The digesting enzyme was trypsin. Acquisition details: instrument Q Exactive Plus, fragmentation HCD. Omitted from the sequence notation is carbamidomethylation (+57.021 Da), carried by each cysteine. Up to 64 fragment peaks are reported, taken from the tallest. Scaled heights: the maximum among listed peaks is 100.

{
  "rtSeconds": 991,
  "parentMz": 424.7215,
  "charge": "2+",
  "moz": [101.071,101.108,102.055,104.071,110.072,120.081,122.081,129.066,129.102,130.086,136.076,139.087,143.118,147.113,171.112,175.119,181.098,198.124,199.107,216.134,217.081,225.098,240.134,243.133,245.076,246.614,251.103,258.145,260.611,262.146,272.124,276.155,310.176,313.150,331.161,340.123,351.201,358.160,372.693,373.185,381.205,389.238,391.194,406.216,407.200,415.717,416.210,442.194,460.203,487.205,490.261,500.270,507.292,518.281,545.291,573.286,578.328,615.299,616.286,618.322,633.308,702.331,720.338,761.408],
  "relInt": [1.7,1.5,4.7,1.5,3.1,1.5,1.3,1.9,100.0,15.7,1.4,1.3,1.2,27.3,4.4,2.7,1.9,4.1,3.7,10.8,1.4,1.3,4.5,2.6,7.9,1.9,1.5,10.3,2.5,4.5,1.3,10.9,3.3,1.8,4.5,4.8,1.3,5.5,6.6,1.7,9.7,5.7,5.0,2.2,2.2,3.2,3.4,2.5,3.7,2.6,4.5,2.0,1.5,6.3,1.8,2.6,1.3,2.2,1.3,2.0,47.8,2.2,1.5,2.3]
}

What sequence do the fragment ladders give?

The precursor at m/z 424.7215, charge 2+, has a neutral mass of 847.428 Da.

Here is the y series, read from the C-terminus and starting from water plus a proton (19.018):
y1 147.113: +128.095 = K
y2 276.155: +129.042 = E
y3 389.238: +113.083 = L/I
y4 518.281: +129.043 = E
y5 633.308: +115.027 = D
y6 761.408: +128.100 = K
What remains between the final y ion and the whole peptide (MH+)? 87.03 = S

Stepping through the b ions from the N-terminus, beginning from a proton (1.007):
b2 216.134: +215.127 = a gap that fits K + S (order open)
b3 331.161: +115.027 = D
b4 460.203: +129.042 = E
b5 573.286: +113.083 = L/I
b6 702.331: +129.045 = E
The last b ion falls 128.09 short of MH+ minus water, which corresponds to K

SKDEIEK, calculated mass 847.429 Da, is the peptide that was matched. The steps do not tell L from I, so the letters chosen there are not shown by the ladders.

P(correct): 0.99
Explained peaks:
- 101.108: imm(K)
- 102.055: imm(E)
- 129.102: y1-H2O
- 130.086: y1-NH3
- 147.113: y1
- 198.124: b2-H2O
- 199.107: b2-NH3
- 216.134: b2
- 217.081: internal-DE-CO
- 243.133: internal-EI
- 245.076: internal-DE
- 258.145: y2-H2O
- 276.155: y2
- 313.150: b3-H2O
- 331.161: b3
- 358.160: internal-DEI
- 372.693: y6-NH3(2+)
- 381.205: y6(2+)
- 389.238: y3
- 415.717: p-H2O(2+)
- 416.210: p-NH3(2+)
- 442.194: b4-H2O
- 460.203: b4
- 487.205: internal-DEIE
- 500.270: y4-H2O
- 518.281: y4
- 545.291: a5
- 573.286: b5
- 615.299: y5-H2O
- 616.286: y5-NH3
- 633.308: y5
- 702.331: b6
- 761.408: y6